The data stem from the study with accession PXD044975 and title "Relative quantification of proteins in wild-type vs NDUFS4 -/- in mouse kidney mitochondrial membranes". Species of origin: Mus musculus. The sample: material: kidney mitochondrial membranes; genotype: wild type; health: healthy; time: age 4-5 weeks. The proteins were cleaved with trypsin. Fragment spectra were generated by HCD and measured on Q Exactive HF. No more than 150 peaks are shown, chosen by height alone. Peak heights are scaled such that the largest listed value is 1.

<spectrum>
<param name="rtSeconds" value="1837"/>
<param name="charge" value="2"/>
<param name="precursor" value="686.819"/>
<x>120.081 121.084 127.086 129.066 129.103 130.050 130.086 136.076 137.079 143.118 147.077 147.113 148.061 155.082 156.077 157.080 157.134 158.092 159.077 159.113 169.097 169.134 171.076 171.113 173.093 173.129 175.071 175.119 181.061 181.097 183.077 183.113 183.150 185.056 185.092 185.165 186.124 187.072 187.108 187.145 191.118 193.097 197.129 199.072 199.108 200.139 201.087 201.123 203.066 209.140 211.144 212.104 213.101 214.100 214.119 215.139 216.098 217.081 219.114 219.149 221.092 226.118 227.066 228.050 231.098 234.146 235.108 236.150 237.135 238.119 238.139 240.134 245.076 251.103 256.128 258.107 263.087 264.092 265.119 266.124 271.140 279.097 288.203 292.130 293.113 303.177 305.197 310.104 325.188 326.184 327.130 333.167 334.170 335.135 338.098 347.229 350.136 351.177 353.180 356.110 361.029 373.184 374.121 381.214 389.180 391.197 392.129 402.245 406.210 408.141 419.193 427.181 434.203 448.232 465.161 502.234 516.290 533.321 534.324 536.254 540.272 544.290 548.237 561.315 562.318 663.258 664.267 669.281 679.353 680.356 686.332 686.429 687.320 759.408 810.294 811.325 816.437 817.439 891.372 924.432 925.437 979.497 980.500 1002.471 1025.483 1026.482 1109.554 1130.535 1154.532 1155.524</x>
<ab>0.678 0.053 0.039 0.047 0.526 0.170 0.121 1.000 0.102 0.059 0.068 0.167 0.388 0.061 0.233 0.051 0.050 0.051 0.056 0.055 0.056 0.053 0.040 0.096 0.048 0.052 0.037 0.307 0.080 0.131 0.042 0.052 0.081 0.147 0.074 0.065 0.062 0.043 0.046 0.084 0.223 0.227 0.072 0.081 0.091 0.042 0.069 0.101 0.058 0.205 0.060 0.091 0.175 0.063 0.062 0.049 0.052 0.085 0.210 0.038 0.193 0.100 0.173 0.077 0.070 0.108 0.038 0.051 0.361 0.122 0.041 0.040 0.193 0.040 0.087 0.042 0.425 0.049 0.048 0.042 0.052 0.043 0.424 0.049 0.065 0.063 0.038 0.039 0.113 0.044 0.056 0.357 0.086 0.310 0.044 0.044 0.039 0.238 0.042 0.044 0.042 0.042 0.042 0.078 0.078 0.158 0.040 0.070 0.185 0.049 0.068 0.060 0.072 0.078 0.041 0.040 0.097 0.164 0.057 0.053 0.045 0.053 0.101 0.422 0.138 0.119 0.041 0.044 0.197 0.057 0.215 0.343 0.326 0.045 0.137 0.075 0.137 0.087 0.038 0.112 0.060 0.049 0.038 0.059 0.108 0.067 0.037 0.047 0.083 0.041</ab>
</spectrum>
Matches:
- FAETNMYNVQR, very high
PTMs: none; Formula: C59H89N17O19S; Monoisotopic mass: 1371.6241 Da; Bonds covered: 8 of 10
What each peak is: 120.081 (F immonium) | 121.084 (F immonium M+1) | 136.076 (Y immonium) | 137.079 (Y immonium M+1) | 158.092 (y1-NH3) | 175.119 (y1) | 191.118 (a2) | 219.114 (b2) | 303.177 (y2) | 402.245 (y3) | 516.290 (y4) | 679.353 (y5) | 680.356 (y5 M+1) | 924.432 (y7) | 925.437 (y7 M+1) | 1025.483 (y8) | 1026.482 (y8 M+1) | 1154.532 (y9)